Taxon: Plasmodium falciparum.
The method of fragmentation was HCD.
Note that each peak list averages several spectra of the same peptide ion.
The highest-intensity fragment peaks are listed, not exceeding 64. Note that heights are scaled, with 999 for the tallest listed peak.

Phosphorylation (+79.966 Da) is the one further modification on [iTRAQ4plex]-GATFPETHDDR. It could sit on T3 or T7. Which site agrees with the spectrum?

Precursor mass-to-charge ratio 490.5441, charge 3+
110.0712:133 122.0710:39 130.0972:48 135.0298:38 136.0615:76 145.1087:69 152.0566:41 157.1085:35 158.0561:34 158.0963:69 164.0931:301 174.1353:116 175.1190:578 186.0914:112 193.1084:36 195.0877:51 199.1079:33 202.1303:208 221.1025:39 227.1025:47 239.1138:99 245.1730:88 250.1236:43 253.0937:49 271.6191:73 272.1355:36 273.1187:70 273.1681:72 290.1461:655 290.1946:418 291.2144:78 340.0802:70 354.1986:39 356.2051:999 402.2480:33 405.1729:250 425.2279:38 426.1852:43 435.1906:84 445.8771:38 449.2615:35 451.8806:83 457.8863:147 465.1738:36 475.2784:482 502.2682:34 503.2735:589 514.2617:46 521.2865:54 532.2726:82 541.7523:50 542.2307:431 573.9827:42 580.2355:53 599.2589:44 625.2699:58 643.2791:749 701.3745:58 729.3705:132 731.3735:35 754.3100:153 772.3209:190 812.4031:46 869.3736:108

Take y5 at 643.2791, y6 at 772.3209 and y7 at 869.3736: this evidence fits T3 and not T7. The location is T3: [iTRAQ4plex]-GAT[Phospho]FPETHDDR.

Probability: 99%
Fragment ions: 110.0712 = immonium H, 145.1087 = cleaved tag, 157.1085 = y1-18, 174.1353 = a1, 175.1190 = y1, 199.1079 = internal PE-28, 202.1303 = b1, 221.1025 = internal TH-18, 227.1025 = internal PE, 239.1138 = internal TH, 245.1730 = a2, 253.0937 = internal HD, 271.6191 = y4^2+, 272.1355 = y2-18, 273.1187 = y2-17, 273.1681 = b2, 290.1461 = y2, 356.2051 = b3-98, 405.1729 = y3, 426.1852 = a3, 435.1906 = y7^2+, 457.8863 = precursor-98^3+, 503.2735 = b4-98, 541.7523 = b9-98^2+, 542.2307 = y4, 580.2355 = internal PETHD, 625.2699 = y5-18, 643.2791 = y5, 729.3705 = b6-98, 754.3100 = y6-18, 772.3209 = y6, 869.3736 = y7